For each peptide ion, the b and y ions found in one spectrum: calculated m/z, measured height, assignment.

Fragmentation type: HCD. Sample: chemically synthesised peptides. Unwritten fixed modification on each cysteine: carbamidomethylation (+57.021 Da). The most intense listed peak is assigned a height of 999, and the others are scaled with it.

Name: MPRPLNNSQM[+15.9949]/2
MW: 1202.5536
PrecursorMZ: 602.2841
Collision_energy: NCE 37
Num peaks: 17
166.053 999 y1
294.112 100 y2
355.194 40 b6(2+)
381.144 40 y3
385.202 420 b3
412.216 70 b7(2+)
455.732 80 b8(2+)
482.254 20 b4
488.237 10 y8(2+)
595.338 200 b5
709.381 450 b6
819.367 10 y7
823.424 410 b7
910.456 240 b8
975.468 30 y8
1038.515 150 b9
1072.520 20 y9

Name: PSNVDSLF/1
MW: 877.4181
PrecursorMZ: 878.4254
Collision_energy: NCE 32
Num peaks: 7
166.086 70 y1
185.092 150 b2
299.135 999 b3
398.203 440 b4
513.230 589 b5
600.262 240 b6
713.346 110 b7

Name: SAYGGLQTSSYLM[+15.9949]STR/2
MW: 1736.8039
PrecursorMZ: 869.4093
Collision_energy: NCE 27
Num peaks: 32
159.076 80 b2
175.119 80 y1
276.167 80 y2
322.140 130 b3
363.199 460 y3
379.161 100 b4
436.183 190 b5
510.234 300 y4
531.250 230 y9(2+)
549.267 290 b6
595.280 60 y10(2+)
623.318 270 y5
651.822 30 y11(2+)
677.325 160 b7
680.332 20 y12(2+)
708.843 90 y13(2+)
778.373 100 b8
786.381 240 y6
790.375 440 y14(2+)
825.893 20 y15(2+)
865.405 30 b9
873.413 380 y7
952.437 20 b10
960.445 689 y8
1061.493 999 y9
1115.500 10 b11
1189.552 799 y10
1228.584 20 b12
1302.636 140 y11
1359.657 170 y12
1416.679 240 y13
1579.742 30 y14

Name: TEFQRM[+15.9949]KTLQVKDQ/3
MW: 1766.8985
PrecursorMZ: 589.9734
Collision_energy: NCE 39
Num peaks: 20
147.076 440 y1
231.098 999 b2
262.103 420 y2
331.666 30 b5(2+)
378.166 60 b3
390.198 859 y3
469.232 20 b7(2+)
480.280 20 y8(2+)
489.267 350 y4
519.755 80 b8(2+)
576.298 30 b9(2+)
617.325 160 y5
640.327 30 b10(2+)
662.326 120 b5
689.861 20 b11(2+)
730.409 110 y6
769.411 40 y12(2+)
809.361 40 b6
831.457 60 y7
937.456 40 b7

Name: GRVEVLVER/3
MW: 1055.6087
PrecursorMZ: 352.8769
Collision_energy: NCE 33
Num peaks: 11
175.119 559 y1
202.119 10 y3(2+)
214.130 140 b2
304.162 300 y2
313.198 80 b3
403.230 719 y3
442.241 999 b4
516.314 290 y4
541.309 350 b5
615.382 20 y5
654.393 60 b6

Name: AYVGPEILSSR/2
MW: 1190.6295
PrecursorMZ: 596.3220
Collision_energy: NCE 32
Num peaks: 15
175.119 30 y1
235.108 509 b2
262.151 20 y2
334.176 40 b3
349.183 90 y3
391.198 30 b4
401.227 300 y7(2+)
429.738 60 y8(2+)
462.267 180 y4
479.272 40 y9(2+)
575.351 180 y5
704.394 80 y6
801.446 380 y7
858.468 999 y8
957.536 330 y9

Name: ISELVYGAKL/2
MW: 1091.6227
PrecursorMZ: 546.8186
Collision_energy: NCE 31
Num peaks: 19
132.102 50 y1
201.123 719 b2
260.197 240 y2
325.697 30 y6(2+)
330.166 500 b3
331.234 70 y3
388.255 320 y4
443.250 160 b4
490.277 60 y9(2+)
542.318 50 b5
551.319 799 y5
650.387 500 y6
705.382 40 b6
762.403 30 b7
763.471 380 y7
833.440 40 b8
892.514 619 y8
961.535 100 b9
979.546 999 y9

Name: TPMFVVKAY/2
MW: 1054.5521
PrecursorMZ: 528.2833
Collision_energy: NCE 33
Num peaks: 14
182.081 999 y1
199.108 460 b2
253.118 270 y2
330.148 200 b3
381.213 579 y3
477.217 180 b4
477.760 819 y8(2+)
480.282 380 y4
576.285 180 b5
579.350 360 y5
675.353 90 b6
726.419 709 y6
857.459 320 y7
874.486 70 b8

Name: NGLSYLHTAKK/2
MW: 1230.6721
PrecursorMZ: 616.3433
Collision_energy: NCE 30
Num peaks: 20
147.113 260 y1
172.072 430 b2
275.208 40 y2
285.156 500 b3
346.245 30 y3
372.188 120 b4
447.293 130 y4
474.269 150 y8(2+)
530.811 160 y9(2+)
535.251 30 b5
559.322 240 y10(2+)
584.352 230 y5
697.436 170 y6
785.394 30 b7
860.499 280 y7
886.442 30 b8
947.531 999 y8
957.479 80 b9
1060.615 90 y9
1085.574 80 b10

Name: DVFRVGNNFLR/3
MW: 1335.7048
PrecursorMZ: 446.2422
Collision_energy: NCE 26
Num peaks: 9
175.119 20 y1
215.103 60 b2
288.203 30 y2
435.271 30 y3
488.278 50 y8(2+)
549.314 20 y4
561.812 999 y9(2+)
788.405 20 b7
819.447 10 y7

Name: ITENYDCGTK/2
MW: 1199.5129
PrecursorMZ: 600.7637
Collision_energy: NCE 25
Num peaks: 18
147.113 50 y1
215.139 589 b2
248.160 30 y2
305.182 80 y3
344.182 30 b3
372.155 20 y6(2+)
429.177 20 y7(2+)
458.225 50 b4
465.213 200 y4
493.698 90 y8(2+)
544.222 350 y9(2+)
580.240 280 y5
621.288 30 b5
736.315 20 b6
743.303 240 y6
857.346 509 y7
986.388 999 y8
1087.436 579 y9